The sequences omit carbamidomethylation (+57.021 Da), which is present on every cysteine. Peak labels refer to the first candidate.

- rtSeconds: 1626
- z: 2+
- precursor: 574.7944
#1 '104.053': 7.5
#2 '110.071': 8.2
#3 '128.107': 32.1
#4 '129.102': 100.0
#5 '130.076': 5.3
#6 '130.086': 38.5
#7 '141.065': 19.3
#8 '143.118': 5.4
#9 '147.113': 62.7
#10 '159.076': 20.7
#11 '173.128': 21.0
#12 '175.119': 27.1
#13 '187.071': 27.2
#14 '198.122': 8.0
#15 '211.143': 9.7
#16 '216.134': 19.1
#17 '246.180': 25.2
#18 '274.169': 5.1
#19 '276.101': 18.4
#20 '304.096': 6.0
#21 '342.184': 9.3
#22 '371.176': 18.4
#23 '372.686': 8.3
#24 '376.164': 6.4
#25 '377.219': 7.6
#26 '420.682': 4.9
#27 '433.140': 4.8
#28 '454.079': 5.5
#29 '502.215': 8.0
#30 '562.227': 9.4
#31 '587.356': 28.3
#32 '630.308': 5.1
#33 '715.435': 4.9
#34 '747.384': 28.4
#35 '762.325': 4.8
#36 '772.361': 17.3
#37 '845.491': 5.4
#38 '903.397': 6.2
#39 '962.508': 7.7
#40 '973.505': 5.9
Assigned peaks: 147.113 -> y1 +K | 246.180 -> y2 +V | 377.219 -> y3 +M | 587.356 -> y5 +PL | 747.384 -> y6 +C | 962.508 -> y8 +SK | 187.071 -> b2 +GE | 562.227 -> b5 +SKC | 772.361 -> b7 +PL | 903.397 -> b8 +M | 129.102 -> y1-H2O | 130.086 -> y1-NH3 | 159.076 -> a2 | 198.122 -> int(SK-H2O) | 211.143 -> int(PL) | 216.134 -> int(SK) | 342.184 -> int(PLM) | 371.176 -> int(CPL) | 376.164 -> int(SKC) | 502.215 -> int(CPLM) | 104.053 -> imm(M)
Possible sequences:
1. GESKCPLMVK [high, 99%]
PTMs: only the fixed ones
Formula: C48H85N13O15S2
Intensity explained: 70%
Bonds covered: 6 of 9
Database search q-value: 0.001
From protein: Transthyretin (TTR, P02766)
Termini: one end was not made by the enzyme
Residues the ladder does not order: G1-E2, S3-K4, P6-L7

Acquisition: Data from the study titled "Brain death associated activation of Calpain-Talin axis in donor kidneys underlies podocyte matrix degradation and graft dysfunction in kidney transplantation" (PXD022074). The sample was sourced from Homo sapiens. Experimental condition: run type: fraction series; material: kidney cortex biopsy, pooled; fraction: gel slice 13. The digest was prepared with trypsin. Instrument = Q Exactive HF.